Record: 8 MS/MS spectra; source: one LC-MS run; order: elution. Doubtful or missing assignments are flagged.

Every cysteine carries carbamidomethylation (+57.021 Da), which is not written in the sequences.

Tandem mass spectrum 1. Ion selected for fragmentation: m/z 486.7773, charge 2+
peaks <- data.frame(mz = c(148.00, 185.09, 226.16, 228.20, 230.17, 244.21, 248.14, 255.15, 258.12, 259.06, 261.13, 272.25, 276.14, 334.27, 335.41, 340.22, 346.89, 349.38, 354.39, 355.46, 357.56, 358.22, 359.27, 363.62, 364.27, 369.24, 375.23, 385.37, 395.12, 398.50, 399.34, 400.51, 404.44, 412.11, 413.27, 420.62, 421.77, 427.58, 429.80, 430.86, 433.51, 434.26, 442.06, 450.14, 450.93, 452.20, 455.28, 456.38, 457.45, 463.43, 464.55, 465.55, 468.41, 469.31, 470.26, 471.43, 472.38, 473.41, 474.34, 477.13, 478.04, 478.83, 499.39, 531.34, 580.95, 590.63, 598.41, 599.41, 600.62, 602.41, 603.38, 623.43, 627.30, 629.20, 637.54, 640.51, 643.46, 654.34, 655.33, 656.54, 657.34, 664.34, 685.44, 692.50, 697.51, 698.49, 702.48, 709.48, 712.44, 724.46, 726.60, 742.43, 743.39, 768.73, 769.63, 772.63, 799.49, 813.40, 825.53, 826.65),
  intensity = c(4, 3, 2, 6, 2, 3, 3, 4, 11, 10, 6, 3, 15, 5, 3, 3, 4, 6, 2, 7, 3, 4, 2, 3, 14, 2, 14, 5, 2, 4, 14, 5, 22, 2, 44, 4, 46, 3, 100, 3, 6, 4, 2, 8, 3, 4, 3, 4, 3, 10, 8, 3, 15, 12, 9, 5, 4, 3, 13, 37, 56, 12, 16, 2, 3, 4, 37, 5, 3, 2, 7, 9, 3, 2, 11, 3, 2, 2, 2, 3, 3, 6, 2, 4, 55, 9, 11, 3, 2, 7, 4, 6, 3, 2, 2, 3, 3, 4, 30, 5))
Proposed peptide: TGRAIVVQE - 0.95
Labelled peaks: 148.00 y1 +E; 276.14 y2 +Q; 375.23 y3 +V; 474.34 y4 +V; 499.39 b5; 598.41 b6 +V; 697.51 b7 +V; 825.53 b8 +Q; 413.27 b8(2+); 258.12 y2-18; 369.24 b4-17; 478.04 precursor-18(2+); 599.41 b6 13C; 698.49 b7 13C; 826.65 b8 13C

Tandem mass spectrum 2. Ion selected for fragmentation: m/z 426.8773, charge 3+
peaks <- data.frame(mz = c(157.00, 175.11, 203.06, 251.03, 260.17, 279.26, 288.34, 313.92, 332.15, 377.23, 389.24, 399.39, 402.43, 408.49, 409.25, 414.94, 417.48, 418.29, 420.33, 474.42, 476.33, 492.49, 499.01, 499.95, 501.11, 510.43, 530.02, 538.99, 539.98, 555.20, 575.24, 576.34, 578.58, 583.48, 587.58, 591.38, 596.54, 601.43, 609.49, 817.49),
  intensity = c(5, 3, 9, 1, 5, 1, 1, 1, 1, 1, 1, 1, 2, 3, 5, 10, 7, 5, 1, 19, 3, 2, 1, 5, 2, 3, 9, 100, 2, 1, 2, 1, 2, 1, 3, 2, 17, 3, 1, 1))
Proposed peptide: SDQ(deam)SRLDSELK - 0.90
Labelled peaks: 260.17 y2 +LK; 476.33 y4 +SE; 591.38 y5 +D; 474.42 y8(2+) +SRL; 538.99 y9(2+) +Q(deam); 596.54 y10(2+) +D; 203.06 b2 +SD; 575.24 b5 +Q(deam)SR; 402.43 b7(2+) +LD; 510.43 b9(2+) +SE; 530.02 y9-18(2+); 175.11 a2

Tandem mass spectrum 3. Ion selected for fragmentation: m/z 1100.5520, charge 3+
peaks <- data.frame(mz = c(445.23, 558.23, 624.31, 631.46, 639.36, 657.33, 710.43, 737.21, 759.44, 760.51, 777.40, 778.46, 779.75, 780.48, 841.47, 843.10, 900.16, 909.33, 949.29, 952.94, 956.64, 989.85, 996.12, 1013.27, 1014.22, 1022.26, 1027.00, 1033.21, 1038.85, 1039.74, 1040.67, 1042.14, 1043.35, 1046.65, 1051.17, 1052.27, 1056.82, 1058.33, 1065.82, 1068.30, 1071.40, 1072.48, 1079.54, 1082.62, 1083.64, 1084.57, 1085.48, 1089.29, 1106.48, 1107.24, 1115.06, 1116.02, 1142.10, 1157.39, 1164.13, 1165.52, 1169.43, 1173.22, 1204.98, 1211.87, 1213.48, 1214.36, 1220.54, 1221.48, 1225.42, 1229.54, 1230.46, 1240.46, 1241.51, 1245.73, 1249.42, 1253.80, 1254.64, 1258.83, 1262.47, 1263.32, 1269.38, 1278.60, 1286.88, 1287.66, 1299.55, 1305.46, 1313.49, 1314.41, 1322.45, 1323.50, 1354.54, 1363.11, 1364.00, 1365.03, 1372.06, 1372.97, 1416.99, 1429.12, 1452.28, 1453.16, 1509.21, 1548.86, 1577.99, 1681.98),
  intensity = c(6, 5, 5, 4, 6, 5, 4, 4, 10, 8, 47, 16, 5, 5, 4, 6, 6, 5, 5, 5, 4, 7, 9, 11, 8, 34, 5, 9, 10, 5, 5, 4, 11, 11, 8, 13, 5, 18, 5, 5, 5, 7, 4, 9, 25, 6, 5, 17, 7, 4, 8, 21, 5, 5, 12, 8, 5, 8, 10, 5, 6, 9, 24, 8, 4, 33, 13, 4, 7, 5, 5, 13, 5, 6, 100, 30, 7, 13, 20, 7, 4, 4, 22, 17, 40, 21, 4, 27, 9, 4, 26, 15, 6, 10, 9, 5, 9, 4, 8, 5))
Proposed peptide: SVEELVADLN(deam)SVPENIRTAVRNN(deam)GGGHANHK - 0.45 / SVEELVADLNSVPEN(deam)IRTAVRNN(deam)GGGHANHK - 0.20 / SVEELVADLNSVPENIRTAVRN(deam)N(deam)GGGHANHK - 0.10
Labelled peaks for the leading candidate: 777.40 y8; 1022.26 y19(2+); 1115.06 y21(2+) +SV; 1229.54 y23(2+) +LN(deam); 1286.88 y24(2+) +D; 1322.45 y25(2+) +A; 1372.06 y26(2+) +V; 1038.85 y29(3+) +EEL; 445.23 b4; 558.23 b5 +L; 657.33 b6 +V; 956.64 b9 +ADL; 1354.54 b13; 1204.98 b22(2+); 1262.47 b23(2+) +N(deam); 1509.21 b29(2+); 639.36 b6-18; 710.43 b7-18; 778.46 y8 13C

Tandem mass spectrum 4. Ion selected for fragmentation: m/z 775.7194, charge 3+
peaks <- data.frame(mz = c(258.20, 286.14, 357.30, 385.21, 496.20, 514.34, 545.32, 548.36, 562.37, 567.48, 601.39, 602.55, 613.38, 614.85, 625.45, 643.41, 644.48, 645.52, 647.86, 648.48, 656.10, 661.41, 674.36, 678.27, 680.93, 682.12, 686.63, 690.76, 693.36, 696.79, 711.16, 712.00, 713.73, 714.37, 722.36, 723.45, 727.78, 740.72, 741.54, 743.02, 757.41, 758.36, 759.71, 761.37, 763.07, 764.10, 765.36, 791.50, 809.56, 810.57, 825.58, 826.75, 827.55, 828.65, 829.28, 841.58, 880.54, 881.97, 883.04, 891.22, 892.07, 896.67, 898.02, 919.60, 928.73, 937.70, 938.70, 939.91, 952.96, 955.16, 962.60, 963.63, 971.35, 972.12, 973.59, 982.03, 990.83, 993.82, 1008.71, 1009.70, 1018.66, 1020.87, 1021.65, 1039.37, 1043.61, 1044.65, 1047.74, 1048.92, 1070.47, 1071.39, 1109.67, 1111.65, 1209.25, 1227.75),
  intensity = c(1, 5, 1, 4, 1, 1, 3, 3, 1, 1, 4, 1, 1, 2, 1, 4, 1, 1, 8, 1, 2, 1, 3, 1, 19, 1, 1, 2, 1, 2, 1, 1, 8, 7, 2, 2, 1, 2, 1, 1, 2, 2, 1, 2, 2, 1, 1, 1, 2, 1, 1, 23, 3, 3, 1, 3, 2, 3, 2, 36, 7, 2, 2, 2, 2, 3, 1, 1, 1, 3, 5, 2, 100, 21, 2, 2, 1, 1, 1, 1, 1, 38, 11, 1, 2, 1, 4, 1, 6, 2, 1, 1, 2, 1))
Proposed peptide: GEVVCELPVDALAEEAPVYHK - 0.99
Labelled peaks: 643.41 y5; 714.37 y6 +A; 1043.61 y9 +AEE; 826.75 y15(2+); 891.22 y16(2+) +E; 971.35 y17(2+) +C; 647.86 y17(3+); 1020.87 y18(2+) +V; 680.93 y18(3+); 713.73 y19(3+) +V; 286.14 b3 +GEV; 385.21 b4 +V; 545.32 b5 +C; 674.36 b6 +E; 644.48 y5 13C; 1044.65 y9 13C

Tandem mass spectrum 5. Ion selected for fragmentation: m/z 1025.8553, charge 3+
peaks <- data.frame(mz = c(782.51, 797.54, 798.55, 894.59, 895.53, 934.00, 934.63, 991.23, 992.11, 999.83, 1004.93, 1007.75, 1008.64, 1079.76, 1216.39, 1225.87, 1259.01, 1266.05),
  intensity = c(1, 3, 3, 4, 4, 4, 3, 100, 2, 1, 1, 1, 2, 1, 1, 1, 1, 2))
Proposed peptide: FDYLPEITPELLGYAGSAGSKVGTGGMKSK isolated at M+2 - 0.50
Labelled peaks: 934.00 b17(2+)

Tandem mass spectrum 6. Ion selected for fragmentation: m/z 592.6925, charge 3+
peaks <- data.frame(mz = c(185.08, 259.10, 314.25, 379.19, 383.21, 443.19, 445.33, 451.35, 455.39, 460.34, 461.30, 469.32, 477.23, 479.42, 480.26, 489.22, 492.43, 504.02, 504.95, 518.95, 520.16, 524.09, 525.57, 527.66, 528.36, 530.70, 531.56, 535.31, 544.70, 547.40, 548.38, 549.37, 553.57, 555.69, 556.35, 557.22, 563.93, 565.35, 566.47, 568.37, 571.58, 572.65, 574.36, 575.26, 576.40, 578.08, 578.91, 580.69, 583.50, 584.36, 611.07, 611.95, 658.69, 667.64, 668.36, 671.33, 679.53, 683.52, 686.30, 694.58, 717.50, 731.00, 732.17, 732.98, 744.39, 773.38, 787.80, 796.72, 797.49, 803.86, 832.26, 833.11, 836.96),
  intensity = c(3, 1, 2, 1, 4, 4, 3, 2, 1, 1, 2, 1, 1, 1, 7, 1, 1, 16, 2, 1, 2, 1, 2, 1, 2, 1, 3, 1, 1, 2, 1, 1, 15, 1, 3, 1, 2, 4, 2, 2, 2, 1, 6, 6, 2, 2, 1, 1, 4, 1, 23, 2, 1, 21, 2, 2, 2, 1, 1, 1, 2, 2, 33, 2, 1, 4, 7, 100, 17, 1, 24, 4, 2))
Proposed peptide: LAEELN(deam)VPLLGRIPLK - 0.95
Labelled peaks: 504.02 y9(2+); 553.57 y10(2+) +V; 611.07 y11(2+) +N(deam); 667.64 y12(2+) +L; 732.17 y13(2+) +E; 832.26 y15(2+) +AE; 185.08 b2 +LA; 314.25 b3 +E; 443.19 b4 +E; 556.35 b5 +L; 547.40 b10(2+); 796.72 y7 or y14(2+); 557.22 b5 13C

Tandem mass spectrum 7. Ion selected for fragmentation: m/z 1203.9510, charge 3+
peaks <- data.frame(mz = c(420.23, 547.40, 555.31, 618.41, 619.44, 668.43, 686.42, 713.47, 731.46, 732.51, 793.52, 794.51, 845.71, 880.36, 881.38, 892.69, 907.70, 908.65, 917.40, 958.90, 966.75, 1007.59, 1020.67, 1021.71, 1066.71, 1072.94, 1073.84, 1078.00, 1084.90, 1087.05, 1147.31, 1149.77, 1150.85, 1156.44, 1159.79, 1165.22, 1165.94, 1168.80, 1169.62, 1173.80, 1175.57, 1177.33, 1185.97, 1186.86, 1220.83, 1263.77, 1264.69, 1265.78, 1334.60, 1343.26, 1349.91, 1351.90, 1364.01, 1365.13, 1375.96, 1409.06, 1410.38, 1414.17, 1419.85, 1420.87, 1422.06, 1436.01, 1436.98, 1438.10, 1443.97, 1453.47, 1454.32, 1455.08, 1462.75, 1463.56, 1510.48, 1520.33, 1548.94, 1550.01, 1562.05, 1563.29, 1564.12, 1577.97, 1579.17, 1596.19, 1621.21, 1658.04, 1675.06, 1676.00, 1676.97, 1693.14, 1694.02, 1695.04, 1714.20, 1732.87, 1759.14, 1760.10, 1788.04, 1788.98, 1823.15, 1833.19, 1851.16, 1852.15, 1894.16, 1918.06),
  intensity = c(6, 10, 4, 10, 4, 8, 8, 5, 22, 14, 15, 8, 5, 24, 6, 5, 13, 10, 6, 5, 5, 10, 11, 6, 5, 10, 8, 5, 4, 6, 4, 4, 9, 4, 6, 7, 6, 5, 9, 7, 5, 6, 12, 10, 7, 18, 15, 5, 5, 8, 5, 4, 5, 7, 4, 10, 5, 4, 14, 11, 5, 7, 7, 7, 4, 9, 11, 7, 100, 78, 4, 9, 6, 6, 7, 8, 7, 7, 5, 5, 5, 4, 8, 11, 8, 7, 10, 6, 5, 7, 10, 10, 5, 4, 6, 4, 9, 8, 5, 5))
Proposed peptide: ALDADSIPVNFLHAIDGTPLEGVNELNPLYCLK isolated at M+1 - 0.70 / ALDADSIPVNFLHAIDGTPLEGVN(deam)ELNPLYCLK - 0.10
Labelled peaks for the leading candidate: 793.52 y6; 907.70 y7 +N; 1020.67 y8 +L; 1149.77 y9 +E; 1263.77 y10 +N; 1419.85 y12 +GV; 1548.94 y13 +E; 1759.14 y15 +PL; 880.36 y15(2+); 1072.94 y19(2+); 1177.33 y21(2+) +HA; 1462.75 y26(2+); 686.42 b7; 1577.97 b15; 1851.16 b18 +DGT; 1173.80 b23(2+); 1351.90 b26(2+) +NEL; 1409.06 b27(2+) +N; 1453.47 y26-18(2+); 555.31 b6-18; 668.43 b7-18; 794.51 y6 13C; 1021.71 y8 13C; 1264.69 y10 13C; 1420.87 y12 13C; 1579.17 b15 13C; 1760.10 y15 13C; 1852.15 b18 13C

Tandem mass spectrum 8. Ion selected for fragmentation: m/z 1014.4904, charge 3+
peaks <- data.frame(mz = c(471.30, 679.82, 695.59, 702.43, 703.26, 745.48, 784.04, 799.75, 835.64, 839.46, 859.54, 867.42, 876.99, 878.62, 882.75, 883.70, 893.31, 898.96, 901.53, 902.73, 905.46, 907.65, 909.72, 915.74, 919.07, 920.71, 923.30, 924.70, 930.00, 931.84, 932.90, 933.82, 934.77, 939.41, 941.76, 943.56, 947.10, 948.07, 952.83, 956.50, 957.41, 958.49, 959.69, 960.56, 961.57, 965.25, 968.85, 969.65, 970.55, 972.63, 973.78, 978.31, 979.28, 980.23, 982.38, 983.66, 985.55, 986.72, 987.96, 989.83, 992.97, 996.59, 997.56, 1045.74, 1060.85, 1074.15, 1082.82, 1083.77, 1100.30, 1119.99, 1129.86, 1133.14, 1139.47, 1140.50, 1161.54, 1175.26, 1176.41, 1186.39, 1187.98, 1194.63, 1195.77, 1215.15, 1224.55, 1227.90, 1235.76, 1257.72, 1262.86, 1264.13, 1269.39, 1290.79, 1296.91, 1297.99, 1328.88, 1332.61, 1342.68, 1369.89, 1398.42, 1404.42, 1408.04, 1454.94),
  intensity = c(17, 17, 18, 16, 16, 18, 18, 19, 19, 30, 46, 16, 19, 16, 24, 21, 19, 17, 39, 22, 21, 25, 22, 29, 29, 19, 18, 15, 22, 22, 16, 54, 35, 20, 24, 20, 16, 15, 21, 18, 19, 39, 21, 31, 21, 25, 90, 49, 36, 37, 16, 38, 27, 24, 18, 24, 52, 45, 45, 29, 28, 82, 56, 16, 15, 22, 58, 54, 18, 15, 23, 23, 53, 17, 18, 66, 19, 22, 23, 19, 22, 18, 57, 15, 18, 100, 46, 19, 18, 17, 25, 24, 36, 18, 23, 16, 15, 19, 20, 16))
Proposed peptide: VSDFDEALEVANN(deam)TEYGLTGAVITNNRK - 0.20 / VSDFDEALEVAN(deam)NTEYGLTGAVITNNRK - 0.15 / VSDFDEALEVANNTEYGLTGAVITNN(deam)RK - 0.10 / VSDFDEALEVANNTEYGLTGAVITN(deam)NRK - 0.10
Labelled peaks for the leading candidate: 745.48 y6; 972.63 y9 +GAV; 933.82 y17(2+); 968.85 y18(2+) +A; 1082.82 y20(2+) +EV; 1139.47 y21(2+) +L; 1175.26 y22(2+) +A; 973.78 y9 13C

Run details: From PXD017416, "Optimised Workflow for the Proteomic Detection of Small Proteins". Sample organism: Bacillus subtilis subsp. subtilis str. 168. Sample conditions: strain: 168 trp+; material: cells (intracellular proteins); extract: Lys-C digest; method: LTQ Orbitrap Elite, CID. Fragmented using CID. Fragment masses are of low resolution, good to about 0.5 m/z.